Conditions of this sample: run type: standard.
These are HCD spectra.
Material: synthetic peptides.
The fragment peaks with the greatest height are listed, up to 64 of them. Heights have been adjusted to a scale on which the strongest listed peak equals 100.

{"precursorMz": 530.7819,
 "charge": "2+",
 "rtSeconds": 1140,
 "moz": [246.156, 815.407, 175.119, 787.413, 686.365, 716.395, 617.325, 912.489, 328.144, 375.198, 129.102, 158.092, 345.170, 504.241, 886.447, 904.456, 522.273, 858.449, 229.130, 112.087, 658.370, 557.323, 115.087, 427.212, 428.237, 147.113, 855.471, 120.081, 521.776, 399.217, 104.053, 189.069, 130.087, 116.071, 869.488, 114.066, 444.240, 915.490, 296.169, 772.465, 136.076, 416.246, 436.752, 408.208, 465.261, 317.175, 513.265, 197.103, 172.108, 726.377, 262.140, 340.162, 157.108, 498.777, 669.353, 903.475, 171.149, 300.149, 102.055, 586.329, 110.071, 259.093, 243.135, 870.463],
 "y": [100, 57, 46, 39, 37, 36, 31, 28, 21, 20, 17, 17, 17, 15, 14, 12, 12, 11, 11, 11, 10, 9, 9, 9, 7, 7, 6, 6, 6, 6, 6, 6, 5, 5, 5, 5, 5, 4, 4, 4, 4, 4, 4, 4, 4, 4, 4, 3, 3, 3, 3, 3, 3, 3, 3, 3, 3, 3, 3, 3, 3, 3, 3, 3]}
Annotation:
- 175.119: y1 +R
- 246.156: y2 +A
- 375.198: y3 +E
- 504.241: y4 +E
- 617.325: y5 +L
- 716.395: y6 +V
- 436.752: y7²⁺ +R
- 465.261: y8²⁺ +G
- 189.069: b2 +MG
- 345.170: b3 +R
- 444.240: b4 +V
- 557.323: b5 +L
- 686.365: b6 +E
- 815.407: b7 +E
- 408.208: b7²⁺
- 886.447: b8 +A
- 157.108: y1-H2O
- 158.092: y1-NH3
- 229.130: y2-NH3
- 855.471: y7-NH3
- 428.237: y7-NH3²⁺
- 912.489: y8-NH3
- 328.144: b3-NH3
- 427.212: b4-NH3
- 317.175: a3
- 416.246: a4
- 658.370: a6
- 787.413: a7
- 858.449: a8
- 521.776: prec-H2O²⁺
- 522.273: prec-NH3²⁺
- 243.135: LE internal
- 259.093: EE internal
- 102.055: imm. E
- 104.053: imm. M
- 112.087: imm. R-NH3
Candidate sequences:
- MGRVLEEAR | very high
Modified residues: none; Bond coverage: 8 of 8; Observed mass: 1059.549 Da